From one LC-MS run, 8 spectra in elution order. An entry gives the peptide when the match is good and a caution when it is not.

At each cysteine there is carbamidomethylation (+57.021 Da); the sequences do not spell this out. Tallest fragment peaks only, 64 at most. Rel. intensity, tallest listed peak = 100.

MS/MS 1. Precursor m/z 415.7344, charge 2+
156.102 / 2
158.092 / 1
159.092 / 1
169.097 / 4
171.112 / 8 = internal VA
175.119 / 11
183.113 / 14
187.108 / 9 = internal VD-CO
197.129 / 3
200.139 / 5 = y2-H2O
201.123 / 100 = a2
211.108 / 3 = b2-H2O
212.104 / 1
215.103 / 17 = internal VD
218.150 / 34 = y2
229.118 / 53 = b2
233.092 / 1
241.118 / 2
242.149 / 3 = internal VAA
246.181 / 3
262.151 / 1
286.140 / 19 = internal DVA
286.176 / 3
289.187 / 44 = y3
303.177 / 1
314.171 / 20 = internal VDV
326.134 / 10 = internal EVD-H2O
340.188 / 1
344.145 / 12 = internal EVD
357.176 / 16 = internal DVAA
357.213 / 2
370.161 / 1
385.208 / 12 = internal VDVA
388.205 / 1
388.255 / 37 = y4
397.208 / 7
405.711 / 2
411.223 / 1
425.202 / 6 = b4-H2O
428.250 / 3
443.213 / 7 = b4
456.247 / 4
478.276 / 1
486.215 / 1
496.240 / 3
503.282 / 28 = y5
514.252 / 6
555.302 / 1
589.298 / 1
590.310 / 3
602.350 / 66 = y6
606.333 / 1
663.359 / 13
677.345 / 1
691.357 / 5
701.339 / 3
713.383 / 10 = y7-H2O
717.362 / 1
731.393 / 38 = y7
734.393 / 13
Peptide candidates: {"VEVDVAAK": "99%"}
Theoretical neutral mass: 829.4545 Da | Species: Pseudomonas aeruginosa | Observed mass: 829.454 Da

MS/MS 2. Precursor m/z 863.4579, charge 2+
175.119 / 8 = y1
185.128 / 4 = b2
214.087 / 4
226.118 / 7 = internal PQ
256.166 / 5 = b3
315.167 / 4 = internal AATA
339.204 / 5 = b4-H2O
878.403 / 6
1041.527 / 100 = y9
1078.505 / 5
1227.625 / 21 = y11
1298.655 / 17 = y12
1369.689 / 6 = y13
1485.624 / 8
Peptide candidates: {"LAATAASVPQLQAEAER": "90%"}
Theoretical neutral mass: 1724.9057 Da | Species: Pseudomonas aeruginosa | Observed mass: 1724.901 Da

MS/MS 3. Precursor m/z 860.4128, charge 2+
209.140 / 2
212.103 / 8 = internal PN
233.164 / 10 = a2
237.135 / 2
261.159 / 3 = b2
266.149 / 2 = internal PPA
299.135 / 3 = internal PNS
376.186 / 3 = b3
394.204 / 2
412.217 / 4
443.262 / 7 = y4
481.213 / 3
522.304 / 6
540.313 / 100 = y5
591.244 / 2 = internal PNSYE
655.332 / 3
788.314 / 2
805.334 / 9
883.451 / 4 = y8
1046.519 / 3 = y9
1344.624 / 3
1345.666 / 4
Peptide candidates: {"LFDPNSYEVDPPAQK": "99%"}
Theoretical neutral mass: 1718.8152 Da | Species: Pseudomonas aeruginosa | Observed mass: 1718.811 Da

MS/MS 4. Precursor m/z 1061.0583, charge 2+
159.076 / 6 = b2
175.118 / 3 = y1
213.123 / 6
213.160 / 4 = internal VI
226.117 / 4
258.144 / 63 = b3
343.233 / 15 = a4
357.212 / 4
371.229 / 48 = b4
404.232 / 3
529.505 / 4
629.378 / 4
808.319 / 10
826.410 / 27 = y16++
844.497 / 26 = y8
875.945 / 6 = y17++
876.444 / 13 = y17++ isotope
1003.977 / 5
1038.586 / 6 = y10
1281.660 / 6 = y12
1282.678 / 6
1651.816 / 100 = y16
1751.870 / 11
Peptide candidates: {"SAVIVPASDNEGHPFVAALAR": "90%"}
Theoretical neutral mass: 2120.1015 Da | Species: Pseudomonas aeruginosa | Observed mass: 2120.102 Da

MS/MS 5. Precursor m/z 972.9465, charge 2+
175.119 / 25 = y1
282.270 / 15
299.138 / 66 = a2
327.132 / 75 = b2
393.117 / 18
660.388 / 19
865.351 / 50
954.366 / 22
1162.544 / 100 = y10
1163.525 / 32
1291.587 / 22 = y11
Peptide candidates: {"YYVLDEPSIPDAEYDR": "90%"}
Theoretical neutral mass: 1943.8789 Da | Species: Pseudomonas aeruginosa | Observed mass: 1943.878 Da

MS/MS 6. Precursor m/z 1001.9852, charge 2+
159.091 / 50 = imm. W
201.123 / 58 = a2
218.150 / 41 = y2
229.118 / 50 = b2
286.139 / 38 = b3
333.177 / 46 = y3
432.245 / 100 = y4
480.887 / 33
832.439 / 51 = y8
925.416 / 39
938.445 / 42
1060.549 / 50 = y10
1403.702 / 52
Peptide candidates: {"VEGEWDNLEVETAVVDAK": "90%"}
Theoretical neutral mass: 2001.9531 Da | Species: Pseudomonas aeruginosa | Observed mass: 2001.956 Da

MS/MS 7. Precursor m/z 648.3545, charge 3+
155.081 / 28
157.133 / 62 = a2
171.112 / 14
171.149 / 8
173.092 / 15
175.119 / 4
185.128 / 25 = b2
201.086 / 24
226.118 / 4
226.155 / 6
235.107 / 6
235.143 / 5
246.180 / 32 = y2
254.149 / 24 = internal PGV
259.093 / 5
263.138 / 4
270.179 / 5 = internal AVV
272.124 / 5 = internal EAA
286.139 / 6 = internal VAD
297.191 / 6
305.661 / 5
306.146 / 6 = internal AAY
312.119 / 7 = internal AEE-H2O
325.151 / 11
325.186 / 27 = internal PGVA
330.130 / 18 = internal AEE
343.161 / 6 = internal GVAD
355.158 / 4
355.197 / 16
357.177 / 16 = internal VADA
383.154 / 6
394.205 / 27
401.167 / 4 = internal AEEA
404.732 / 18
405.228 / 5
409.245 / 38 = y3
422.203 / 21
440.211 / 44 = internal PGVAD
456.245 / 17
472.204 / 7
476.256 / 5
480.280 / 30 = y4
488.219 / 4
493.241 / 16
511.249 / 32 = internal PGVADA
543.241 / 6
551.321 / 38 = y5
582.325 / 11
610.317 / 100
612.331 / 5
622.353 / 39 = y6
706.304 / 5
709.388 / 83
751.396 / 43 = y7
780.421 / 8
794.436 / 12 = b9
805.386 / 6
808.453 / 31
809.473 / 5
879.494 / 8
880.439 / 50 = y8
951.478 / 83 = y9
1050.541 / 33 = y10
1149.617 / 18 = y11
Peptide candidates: {"ALPGVADAVVVAEEAAAYVK": "99%"}
Theoretical neutral mass: 1942.0411 Da | Species: Pseudomonas aeruginosa | Observed mass: 1942.042 Da

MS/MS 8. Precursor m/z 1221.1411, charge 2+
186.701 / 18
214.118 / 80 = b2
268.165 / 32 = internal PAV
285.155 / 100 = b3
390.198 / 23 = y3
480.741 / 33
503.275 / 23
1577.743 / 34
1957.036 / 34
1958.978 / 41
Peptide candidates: {"VNAISPAVIDAFNQALDQALQDK": "60%"}
Observed mass: 2440.268 Da

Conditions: Sample source (organism): Pseudomonas aeruginosa PAO1. Proteins were subjected to digestion with trypsin. The mass spectrometer used for acquisition was Q Exactive.